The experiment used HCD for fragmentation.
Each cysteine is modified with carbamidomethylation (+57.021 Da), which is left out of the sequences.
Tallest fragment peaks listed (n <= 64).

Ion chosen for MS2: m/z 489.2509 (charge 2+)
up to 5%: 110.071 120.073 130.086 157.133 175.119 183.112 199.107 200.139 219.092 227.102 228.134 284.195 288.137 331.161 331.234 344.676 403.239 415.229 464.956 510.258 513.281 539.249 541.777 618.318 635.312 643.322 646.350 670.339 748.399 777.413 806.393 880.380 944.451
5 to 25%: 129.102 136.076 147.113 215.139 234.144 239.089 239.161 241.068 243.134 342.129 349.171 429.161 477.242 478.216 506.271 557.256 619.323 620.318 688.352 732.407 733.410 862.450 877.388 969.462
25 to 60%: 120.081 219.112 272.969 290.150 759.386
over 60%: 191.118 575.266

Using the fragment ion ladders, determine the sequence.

The precursor, m/z 489.2509 with charge state 2+, has neutral mass 976.487 Da.

Take water plus a proton (19.018) as the start and read the y series from the C-terminus:
y1 147.113: +128.095 = K
y2 234.144: +87.031 = S
y3 349.171: +115.027 = D
y4 478.216: +129.045 = E
y5 575.266: +97.050 = P
y6 688.352: +113.086 = L/I
y7 759.386: +71.034 = A
Spacing between the final y ion and MH+: 218.11 = tentatively A + F, order unknown

The b series is read from the N-terminus and starts from a proton (1.007):
b2 219.112: +218.105 = tentatively A + F, order unknown
b3 290.150: +71.038 = A

What the steps support is [gap 218.105]ALPEDSK; they leave the rest open. I and L are not distinguished.

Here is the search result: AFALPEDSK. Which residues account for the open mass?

AF weighs 218.106, for the gap of 218.105.
Calculated mass 976.487 Da; observed 976.487 Da.

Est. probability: 0.99
Assignments: 575.266 [y5]; 191.118 [a2]; 219.112 [b2]; 120.081 [F immonium]; 759.386 [y7]; 290.150 [b3]; 129.102 [y1-H2O]; 688.352 [y6]; 342.129 [int(PED)]; 234.144 [y2]; 349.171 [y3]; 429.161 [int(PEDS)]; 557.256 [y5-H2O]; 147.113 [y1]; 478.216 [y4]; 288.137 [y5 2+]; 227.102 [int(PE)]; 130.086 [y1-NH3]; 344.676 [y6 2+]; 199.107 [int(PE-CO)]; 670.339 [y6-H2O]; 331.161 [y3-H2O]